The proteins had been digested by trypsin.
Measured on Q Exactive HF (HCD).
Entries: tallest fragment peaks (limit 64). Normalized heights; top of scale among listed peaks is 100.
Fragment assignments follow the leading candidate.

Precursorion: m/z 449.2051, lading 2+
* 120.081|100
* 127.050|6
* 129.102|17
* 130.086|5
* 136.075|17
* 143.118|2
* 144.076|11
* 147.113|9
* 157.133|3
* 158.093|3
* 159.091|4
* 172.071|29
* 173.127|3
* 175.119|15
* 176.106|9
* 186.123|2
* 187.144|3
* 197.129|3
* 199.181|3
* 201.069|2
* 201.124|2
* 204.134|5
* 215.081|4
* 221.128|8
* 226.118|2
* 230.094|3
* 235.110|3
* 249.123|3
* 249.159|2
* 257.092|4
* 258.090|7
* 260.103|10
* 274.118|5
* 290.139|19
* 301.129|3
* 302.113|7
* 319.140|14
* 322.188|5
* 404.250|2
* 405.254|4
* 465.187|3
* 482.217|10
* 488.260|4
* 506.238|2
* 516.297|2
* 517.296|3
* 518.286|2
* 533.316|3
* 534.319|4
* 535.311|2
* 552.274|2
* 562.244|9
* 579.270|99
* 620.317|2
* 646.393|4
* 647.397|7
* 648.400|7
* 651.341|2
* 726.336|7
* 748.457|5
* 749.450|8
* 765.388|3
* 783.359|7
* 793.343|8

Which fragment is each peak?
| m/z | ion |
|---|---|
| 120.081 | F immonium |
| 144.076 | a2 |
| 158.093 | y1-NH3 |
| 172.071 | b2 |
| 175.119 | y1 |
| 230.094 | int. PC[+57.0215]-CO |
| 258.090 | int. PC[+57.0215] |
| 290.139 | y4++ |
| 301.129 | b3-H2O |
| 302.113 | b3-NH3 |
| 319.140 | b3 |
| 322.188 | y2 |
| 465.187 | y3-NH3 |
| 482.217 | y3 |
| 562.244 | y4-NH3 |
| 579.270 | y4 |
| 726.336 | y5 |
| 783.359 | y6 |

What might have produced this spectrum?
NGFPC[+57.0215]FR
How sure: high, 99%
Close rivals: none

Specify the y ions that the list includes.
y1, y2, y3, y4, y5 and y6.

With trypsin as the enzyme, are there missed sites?
Zero.